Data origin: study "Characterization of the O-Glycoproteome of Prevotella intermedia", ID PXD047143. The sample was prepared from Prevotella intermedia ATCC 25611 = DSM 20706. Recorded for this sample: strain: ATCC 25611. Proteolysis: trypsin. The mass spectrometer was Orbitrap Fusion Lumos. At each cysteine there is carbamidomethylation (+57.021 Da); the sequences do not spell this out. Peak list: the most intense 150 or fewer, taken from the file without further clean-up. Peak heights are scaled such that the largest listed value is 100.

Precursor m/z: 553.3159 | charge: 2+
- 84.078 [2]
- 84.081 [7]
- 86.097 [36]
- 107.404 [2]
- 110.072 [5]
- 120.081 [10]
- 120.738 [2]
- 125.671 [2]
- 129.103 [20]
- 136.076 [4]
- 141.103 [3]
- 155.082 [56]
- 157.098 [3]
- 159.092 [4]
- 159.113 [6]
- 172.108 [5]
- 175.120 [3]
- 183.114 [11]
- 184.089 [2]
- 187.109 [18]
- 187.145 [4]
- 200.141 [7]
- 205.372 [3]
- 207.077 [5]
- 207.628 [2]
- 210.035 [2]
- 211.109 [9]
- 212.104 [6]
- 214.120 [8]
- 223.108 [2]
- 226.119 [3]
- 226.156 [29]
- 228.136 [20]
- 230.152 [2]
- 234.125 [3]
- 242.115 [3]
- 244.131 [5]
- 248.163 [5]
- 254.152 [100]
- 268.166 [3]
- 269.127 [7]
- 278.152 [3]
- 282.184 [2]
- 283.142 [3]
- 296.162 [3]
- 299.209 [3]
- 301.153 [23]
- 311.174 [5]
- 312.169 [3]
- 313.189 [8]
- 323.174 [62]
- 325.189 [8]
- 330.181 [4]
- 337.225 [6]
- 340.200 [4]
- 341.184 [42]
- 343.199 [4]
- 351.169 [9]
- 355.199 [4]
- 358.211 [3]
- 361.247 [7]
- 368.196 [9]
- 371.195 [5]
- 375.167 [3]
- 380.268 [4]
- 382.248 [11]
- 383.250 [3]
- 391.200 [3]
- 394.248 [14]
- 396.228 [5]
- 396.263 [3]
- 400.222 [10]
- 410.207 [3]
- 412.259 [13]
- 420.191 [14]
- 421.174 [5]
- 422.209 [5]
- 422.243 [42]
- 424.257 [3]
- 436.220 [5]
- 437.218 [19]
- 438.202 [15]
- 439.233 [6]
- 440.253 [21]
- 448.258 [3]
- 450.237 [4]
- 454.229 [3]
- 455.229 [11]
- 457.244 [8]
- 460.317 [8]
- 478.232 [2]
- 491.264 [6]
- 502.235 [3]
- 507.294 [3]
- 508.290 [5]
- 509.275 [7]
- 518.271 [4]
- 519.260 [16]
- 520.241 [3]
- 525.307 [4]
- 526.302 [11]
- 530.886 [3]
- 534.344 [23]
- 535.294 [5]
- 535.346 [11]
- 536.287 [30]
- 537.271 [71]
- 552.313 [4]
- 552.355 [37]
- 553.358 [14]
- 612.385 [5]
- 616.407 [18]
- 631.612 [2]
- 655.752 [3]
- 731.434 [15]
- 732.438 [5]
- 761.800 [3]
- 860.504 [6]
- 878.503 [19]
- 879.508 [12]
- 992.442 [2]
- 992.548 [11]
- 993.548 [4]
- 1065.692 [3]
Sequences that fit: {"LNFDGVVLTK": "99%"}
Error: -0.6 ppm; Matched intensity: 17%; Backbone bonds with an ion: 7 of 9; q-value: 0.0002; Species: Prevotella intermedia
Annotation:
248.163	y(2)
361.247	y(3)
460.317	y(4)
616.407	y(6)
731.434	y(7)
878.503	y(8)
992.548	y(9)
228.136	b(2)
129.103	y(1)-H2O
230.152	y(2)-H2O
211.109	b(2)-NH3
200.141	a(2)
84.081	imm. K-NH3
86.097	imm. L/I
120.081	imm. F
732.438	y(7) isotope
879.508	y(8) isotope
993.548	y(9) isotope